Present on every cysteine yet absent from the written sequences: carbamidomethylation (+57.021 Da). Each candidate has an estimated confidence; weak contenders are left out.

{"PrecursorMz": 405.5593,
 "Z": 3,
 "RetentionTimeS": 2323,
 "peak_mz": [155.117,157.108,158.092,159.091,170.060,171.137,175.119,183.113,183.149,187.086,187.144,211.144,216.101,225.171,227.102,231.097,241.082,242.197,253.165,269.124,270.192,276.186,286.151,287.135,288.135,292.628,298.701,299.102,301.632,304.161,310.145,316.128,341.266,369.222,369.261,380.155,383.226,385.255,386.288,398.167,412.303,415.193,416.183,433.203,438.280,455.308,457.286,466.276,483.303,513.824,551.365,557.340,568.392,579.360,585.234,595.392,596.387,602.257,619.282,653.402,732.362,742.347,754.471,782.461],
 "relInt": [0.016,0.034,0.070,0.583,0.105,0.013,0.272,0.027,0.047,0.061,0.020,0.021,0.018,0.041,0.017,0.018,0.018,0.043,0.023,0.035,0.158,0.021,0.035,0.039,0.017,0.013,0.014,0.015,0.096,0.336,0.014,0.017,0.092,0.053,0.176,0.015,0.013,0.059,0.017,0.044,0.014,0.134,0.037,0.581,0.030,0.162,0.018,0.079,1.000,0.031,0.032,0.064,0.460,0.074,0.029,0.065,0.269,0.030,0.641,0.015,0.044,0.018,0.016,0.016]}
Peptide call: RLVNIWEER (firm, 99%)
Error: -0.6 ppm
Intensity explained: 84%
Cleavages seen: 7 of 8
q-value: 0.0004
Assigned peaks: 483.30 = b4, 619.28 = y4, 159.09 = imm(W), 433.20 = y3, 568.39 = a5, 304.16 = y2, 175.12 = y1, 596.39 = b5, 369.26 = b3, 455.31 = a4, 270.19 = b2, 415.19 = y3-H2O, 301.63 = y4-NH3(2+), 341.27 = a3, 466.28 = b4-NH3, 579.36 = b5-NH3, 158.09 = y1-NH3, 732.36 = y5, 242.20 = a2, 287.14 = y2-NH3, 286.15 = y2-H2O, 157.11 = y1-H2O, 602.26 = y4-NH3, 253.17 = b2-NH3, 288.14 = int WE-CO, 316.13 = int WE, 754.47 = a6, 782.46 = b6, 310.15 = y4(2+), 298.70 = b5(2+), 383.23 = b6-NH3(2+)

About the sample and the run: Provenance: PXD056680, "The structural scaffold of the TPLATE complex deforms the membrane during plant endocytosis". The sample was sourced from Arabidopsis thaliana. The sample was digested using trypsin.